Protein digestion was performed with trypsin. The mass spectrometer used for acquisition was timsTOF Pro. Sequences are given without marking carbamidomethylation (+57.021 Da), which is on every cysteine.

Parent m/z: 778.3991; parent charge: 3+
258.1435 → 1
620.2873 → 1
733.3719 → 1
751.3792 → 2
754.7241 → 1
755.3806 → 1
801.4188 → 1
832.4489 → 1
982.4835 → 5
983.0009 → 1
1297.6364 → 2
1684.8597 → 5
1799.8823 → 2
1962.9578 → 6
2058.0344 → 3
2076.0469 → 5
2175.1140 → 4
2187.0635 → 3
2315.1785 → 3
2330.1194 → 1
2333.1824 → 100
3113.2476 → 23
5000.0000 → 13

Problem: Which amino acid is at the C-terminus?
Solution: K, that is, lysine.

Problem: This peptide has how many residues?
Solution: 20 residues long.

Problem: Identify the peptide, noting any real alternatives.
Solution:
* ASVLYDKPTNQFHVLTNEEK | almost certain, 99%

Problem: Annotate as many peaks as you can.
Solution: 620.2873 -> y5, 733.3719 -> y6, 832.4489 -> y7, 1684.8597 -> y14, 1799.8823 -> y15, 1962.9578 -> y16, 2076.0469 -> y17, 2175.1140 -> y18, 258.1435 -> b3, 751.3792 -> b13(2+), 2058.0344 -> b18, 2187.0635 -> b19, 2333.1824 -> parent

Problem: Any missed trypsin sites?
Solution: No, none.

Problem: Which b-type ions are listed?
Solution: b3, b13, b18 and b19.

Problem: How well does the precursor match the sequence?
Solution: The theoretical m/z is 778.3973, which gives an error of +2.4 ppm.